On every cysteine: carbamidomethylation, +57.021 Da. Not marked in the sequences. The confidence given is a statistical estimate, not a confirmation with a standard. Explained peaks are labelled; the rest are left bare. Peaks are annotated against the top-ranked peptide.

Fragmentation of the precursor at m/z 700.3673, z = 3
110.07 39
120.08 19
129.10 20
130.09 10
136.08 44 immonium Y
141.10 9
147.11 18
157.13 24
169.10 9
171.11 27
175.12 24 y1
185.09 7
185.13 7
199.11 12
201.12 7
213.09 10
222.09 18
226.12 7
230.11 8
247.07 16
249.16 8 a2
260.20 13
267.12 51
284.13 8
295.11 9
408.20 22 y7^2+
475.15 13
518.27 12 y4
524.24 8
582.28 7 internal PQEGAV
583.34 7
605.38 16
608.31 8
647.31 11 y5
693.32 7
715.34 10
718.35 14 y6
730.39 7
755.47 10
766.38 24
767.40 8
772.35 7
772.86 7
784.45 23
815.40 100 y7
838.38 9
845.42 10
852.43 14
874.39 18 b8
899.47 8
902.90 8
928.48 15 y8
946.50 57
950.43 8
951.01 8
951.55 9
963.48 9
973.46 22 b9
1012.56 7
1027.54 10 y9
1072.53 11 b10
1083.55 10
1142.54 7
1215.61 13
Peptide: IYDPQEGAVVVLPAESQQR
ID confidence: 0.90
Modifications: none; Elemental formula: C92H147N25O31; Monoisotopic mass: 2098.0695 Da; Mass error: +5.0 ppm; Explained intensity: 32%; Cleavages seen: 9 of 18; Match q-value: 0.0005; From protein: Testis-expressed protein 10 (Tex10, Q3URQ0); Protein positions: 598-616; Precursor neutral mass: 2098.080 Da

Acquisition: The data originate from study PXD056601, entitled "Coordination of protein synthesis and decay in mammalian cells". organism=Mus musculus. The proteins were cleaved with trypsin. Spectra were recorded on Orbitrap Exploris 480 using HCD fragmentation.